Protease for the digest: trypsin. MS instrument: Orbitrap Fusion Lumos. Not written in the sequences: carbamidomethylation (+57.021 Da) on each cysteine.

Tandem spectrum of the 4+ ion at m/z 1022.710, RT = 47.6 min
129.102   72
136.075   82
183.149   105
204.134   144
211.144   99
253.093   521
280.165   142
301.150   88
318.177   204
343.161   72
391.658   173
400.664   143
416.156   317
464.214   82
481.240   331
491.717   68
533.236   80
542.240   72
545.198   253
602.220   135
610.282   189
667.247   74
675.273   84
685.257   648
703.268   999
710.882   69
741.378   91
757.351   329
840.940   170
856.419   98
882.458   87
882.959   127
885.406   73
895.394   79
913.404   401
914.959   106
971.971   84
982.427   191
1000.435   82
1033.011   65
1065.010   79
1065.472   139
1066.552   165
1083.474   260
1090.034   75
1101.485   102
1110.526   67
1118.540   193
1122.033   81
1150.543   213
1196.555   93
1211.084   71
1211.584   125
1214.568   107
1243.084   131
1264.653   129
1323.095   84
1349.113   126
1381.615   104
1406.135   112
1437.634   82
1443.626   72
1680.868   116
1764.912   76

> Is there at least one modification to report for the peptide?
Yes. On the peptide: oxidation on M21.

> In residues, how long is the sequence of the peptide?
The peptide has 35 residues.

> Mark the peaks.
y(2) (204.134); y(3) (318.177); y(4) (481.240); y(5) (610.282); y(6) (757.351); y(7) (856.419); y(9) (1066.552); y(11) (1264.653); y(12)++ (710.882); y(14) (1680.868); y(14)++ (840.940); y(16)++ (971.971); y(17)++ (1065.010); y(18)++ (1122.033); y(19)++ (1150.543); y(21)++ (1243.084); y(22)++ (1323.095); y(24)++ (1437.634); b(2) (253.093); b(3) (416.156); b(4) (545.198); b(5) (602.220); b(6) (703.268); b(7)++ (400.664); b(8) (913.404); b(9) (1000.435); b(10) (1101.485); b(11) (1214.568); b(13) (1443.626); y(1)-H2O (129.102); y(3)-NH3 (301.150); y(4)-NH3 (464.214); y(17)-CH4SO++ (1033.011); y(18)-CH4SO++ (1090.034); y(19)-CH4SO++ (1118.540); y(21)-CH4SO++ (1211.084); b(6)-H2O (685.257); b(7)-H2O++ (391.658); b(8)-H2O (895.394); b(9)-H2O (982.427); b(9)-H2O++ (491.717); b(10)-H2O (1083.474); b(10)-H2O++ (542.240); b(11)-H2O (1196.555); a(6) (675.273); a(8) (885.406); internal PL-CO (183.149); internal PL (211.144); internal LND (343.161); imm(Y) (136.075); y(21)-CH4SO++ isotope (1211.584)

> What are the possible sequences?
DHYEGTPLSTLNDCGQGNWDM[Oxidation]PYRPTPLVFEYNGK, probability 99%

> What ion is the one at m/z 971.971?
The peak at m/z 971.971 comes from y(16)++, that is, the last 16 residues (DMPYRPTPLVFEYNGK), charge 2+.